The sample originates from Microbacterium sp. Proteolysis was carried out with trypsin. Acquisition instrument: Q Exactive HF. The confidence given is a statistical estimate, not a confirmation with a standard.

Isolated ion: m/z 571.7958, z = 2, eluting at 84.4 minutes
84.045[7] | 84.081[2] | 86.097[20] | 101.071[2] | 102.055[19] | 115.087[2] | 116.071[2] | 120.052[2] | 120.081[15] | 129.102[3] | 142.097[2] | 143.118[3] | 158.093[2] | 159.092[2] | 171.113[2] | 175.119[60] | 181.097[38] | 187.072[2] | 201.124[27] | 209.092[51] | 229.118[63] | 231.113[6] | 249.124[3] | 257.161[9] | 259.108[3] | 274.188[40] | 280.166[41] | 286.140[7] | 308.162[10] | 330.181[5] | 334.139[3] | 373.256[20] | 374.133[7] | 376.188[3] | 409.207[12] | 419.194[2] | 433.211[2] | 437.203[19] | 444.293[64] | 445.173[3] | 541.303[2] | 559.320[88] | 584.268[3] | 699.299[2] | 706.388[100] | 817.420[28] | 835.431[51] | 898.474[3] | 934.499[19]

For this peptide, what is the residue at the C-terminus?
Arginine, symbol R.

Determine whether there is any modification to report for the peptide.
Yes, namely cyclisation to pyroglutamate on the N-terminus.

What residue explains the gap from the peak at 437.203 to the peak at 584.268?
The difference is 147.065, which corresponds to phenylalanine (F), residue mass 147.068.

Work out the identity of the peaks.
84.045	a1
101.071	imm. Q
102.055	imm. E
120.081	imm. F
143.118	int(AV-CO)
158.093	y1-NH3
171.113	int(AV)
175.119	y1
181.097	a2
187.072	int(DA)
201.124	int(VE-CO)
209.092	b2
229.118	int(VE)
257.161	y2-NH3
274.188	y2
280.166	y5++
286.140	int(DAV)
308.162	b3
334.139	int(FDA)
373.256	y3
376.188	int(VEF)
409.207	a4
419.194	b4-H2O
433.211	int(FDAV)
437.203	b4
444.293	y4
559.320	y5
584.268	b5
699.299	b6
706.388	y6
817.420	y7-H2O
835.431	y7
934.499	y8

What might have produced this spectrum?
1. [Gln->pyro-Glu]-QPVEFDAVVR (0.99)

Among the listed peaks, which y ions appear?
y1, y2, y3, y4, y5, y6, y7 and y8.